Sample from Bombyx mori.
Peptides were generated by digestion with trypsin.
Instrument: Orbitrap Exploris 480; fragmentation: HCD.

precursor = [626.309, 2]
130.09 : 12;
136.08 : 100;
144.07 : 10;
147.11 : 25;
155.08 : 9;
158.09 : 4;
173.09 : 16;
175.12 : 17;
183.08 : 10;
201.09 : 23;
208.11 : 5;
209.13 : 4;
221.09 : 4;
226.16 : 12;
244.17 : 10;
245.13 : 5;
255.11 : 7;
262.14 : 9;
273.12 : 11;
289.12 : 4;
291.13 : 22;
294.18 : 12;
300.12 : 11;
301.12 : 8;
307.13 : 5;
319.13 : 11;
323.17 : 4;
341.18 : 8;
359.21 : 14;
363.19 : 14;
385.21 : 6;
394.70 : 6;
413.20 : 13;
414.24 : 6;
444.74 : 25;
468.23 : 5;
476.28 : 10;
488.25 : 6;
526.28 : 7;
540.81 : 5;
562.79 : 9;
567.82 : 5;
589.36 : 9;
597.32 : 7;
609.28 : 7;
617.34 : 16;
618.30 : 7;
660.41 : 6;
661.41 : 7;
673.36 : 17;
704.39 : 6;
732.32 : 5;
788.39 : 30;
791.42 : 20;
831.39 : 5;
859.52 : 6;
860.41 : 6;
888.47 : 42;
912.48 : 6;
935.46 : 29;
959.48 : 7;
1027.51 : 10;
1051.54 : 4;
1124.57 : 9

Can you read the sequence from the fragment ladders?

Precursor record: m/z 626.309 | charge 2+ | neutral mass 1250.603 Da.

Here is the y series, read from the C-terminus and starting from water plus a proton (19.018):
y1 147.11: +128.09 = K
y3 363.19: +216.08 = maybe D + T, or E + S; order not shown
y4 476.28: +113.09 = L/I
y5 589.36: +113.08 = L/I
y6 704.39: +115.03 = D
y7 791.42: +87.03 = S
y8 888.47: +97.05 = P
y9 1051.54: +163.07 = Y
Interval from the last y ion to the full peptide (MH+): 200.07 = maybe A + E; order not shown

Putting the steps together: [200.07]YPSDLL[216.08]K. This is not a full sequence. Read L as L or I.

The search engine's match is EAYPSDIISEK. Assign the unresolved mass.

200.07 Da is EA, whose residues add up to 200.080.
216.08 Da is SE, whose residues add up to 216.075.
Total: 1250.603 Da calculated, 1250.603 Da from the precursor.

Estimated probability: 99%
Labelled peaks: 130.09 -> y1-NH3; 136.08 -> Y immonium; 147.11 -> y1; 173.09 -> a2; 183.08 -> b2-H2O; 201.09 -> b2; 300.12 -> internal PSD; 363.19 -> y3; 413.20 -> internal PSDI; 444.74 -> y8²⁺; 476.28 -> y4; 589.36 -> y5; 704.39 -> y6; 791.42 -> y7; 888.47 -> y8; 1051.54 -> y9